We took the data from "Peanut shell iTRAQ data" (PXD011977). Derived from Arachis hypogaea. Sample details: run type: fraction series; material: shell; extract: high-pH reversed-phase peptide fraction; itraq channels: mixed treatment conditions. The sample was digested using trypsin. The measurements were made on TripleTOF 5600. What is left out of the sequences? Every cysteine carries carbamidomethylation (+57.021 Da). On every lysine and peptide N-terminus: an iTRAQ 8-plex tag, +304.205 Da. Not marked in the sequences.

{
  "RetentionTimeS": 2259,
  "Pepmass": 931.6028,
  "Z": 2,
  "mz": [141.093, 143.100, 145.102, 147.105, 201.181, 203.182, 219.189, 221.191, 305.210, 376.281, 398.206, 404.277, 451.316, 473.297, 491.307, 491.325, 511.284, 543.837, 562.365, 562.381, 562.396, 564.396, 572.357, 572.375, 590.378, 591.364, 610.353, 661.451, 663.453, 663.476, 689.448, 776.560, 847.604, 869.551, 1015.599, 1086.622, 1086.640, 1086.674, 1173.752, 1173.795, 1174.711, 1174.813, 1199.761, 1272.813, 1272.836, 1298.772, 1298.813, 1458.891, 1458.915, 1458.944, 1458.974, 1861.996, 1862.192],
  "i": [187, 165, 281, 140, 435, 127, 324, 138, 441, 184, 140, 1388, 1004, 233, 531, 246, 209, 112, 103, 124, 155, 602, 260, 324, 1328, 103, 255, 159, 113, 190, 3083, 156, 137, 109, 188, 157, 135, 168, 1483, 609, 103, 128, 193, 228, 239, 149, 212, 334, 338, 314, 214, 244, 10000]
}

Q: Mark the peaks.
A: {"451.316": "y1", "564.396": "y2", "663.476": "y3", "776.560": "y4", "847.604": "y5", "1173.752": "y9", "1272.813": "y10", "1458.915": "y12", "404.277": "b1", "491.307": "b2", "590.378": "b3", "689.448": "b4", "1015.599": "b8", "1086.640": "b9", "1298.813": "b11", "473.297": "b2-H2O", "572.375": "b3-H2O", "376.281": "a1", "562.381": "a3", "661.451": "a4", "1862.192": "parent", "511.284": "int(PSAAAL)", "305.210": "whole tag"}

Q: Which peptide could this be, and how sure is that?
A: VSVVPSAAALVIK - 99%